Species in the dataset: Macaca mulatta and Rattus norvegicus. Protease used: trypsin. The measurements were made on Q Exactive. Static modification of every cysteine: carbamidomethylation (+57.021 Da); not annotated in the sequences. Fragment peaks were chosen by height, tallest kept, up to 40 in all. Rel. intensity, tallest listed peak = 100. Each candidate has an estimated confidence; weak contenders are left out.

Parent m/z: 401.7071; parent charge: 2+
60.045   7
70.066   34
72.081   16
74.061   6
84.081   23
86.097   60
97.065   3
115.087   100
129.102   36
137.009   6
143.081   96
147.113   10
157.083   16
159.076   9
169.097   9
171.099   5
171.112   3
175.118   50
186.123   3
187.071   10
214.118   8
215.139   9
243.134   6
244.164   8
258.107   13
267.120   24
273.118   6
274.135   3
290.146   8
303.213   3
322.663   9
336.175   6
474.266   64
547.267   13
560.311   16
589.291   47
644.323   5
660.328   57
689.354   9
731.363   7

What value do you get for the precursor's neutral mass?
By the relation M = (m/z − 1.00728) × 2, M is 801.400 Da.

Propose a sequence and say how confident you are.
AAADALN(+0.98)R
ID confidence: 99%
Next best: none

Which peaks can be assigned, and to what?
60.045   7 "unknown"
70.066   34 "unknown"
72.081   16 "unknown"
74.061   6 "unknown"
84.081   23 "unknown"
86.097   60 "L/I immonium"
97.065   3 "unknown"
115.087   100 "a2"
129.102   36 "unknown"
137.009   6 "unknown"
143.081   96 "b2"
147.113   10 "unknown"
157.083   16 "unknown"
159.076   9 "int(AD-CO)"
169.097   9 "unknown"
171.099   5 "unknown"
171.112   3 "unknown"
175.118   50 "y1"
186.123   3 "a3"
187.071   10 "int(AD)"
214.118   8 "b3"
215.139   9 "unknown"
243.134   6 "unknown"
244.164   8 "unknown"
258.107   13 "int(AAD)"
267.120   24 "unknown"
273.118   6 "y2-NH3"
274.135   3 "unknown"
290.146   8 "y2"
303.213   3 "unknown"
322.663   9 "unknown"
336.175   6 "unknown"
474.266   64 "y4"
547.267   13 "unknown"
560.311   16 "unknown"
589.291   47 "y5"
644.323   5 "unknown"
660.328   57 "y6"
689.354   9 "unknown"
731.363   7 "y7"